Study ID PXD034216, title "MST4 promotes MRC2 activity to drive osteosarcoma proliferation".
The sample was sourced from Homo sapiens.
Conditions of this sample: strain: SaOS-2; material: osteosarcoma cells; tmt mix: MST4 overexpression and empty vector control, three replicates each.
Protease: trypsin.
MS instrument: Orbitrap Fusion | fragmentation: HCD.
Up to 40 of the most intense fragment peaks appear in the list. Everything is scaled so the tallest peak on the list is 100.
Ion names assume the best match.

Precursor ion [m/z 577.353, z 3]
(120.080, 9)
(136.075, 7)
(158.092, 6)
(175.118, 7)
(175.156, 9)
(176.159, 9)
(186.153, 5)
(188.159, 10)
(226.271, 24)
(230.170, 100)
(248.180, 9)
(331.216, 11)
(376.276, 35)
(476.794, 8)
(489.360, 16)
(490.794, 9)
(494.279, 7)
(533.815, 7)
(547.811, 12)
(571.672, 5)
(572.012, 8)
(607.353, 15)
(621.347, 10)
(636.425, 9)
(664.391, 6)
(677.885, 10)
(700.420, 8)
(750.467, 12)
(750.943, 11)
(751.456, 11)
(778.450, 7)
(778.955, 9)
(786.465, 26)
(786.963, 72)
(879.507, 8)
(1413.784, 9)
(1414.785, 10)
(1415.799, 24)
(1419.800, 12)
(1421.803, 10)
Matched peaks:
m/z 376.28: y1 +K(+229.16)
m/z 489.36: y2 +L
m/z 636.43: y3 +F
m/z 750.47: y4 +N
m/z 879.51: y5 +E
m/z 700.42: y7^2 +YK(+229.16)
m/z 331.22: b1 +(+229.16)-T
m/z 494.28: b2 +Y
m/z 490.79: b4^2 +K(+229.16)E
m/z 547.81: b5^2 +N
m/z 621.35: b6^2 +F
m/z 677.89: b7^2 +L
m/z 571.67: precursor-NH3^3
m/z 120.08: F immonium
m/z 136.08: Y immonium
m/z 230.17: intact tag
Assignment: (+229.16)-TYK(+229.16)ENFLK(+229.16) (0.99)
Explained intensity: 45% | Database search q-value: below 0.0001 | Source protein: Ubiquitin carboxyl-terminal hydrolase 39 (USP39, Q53GS9) | Protein's organism: Homo sapiens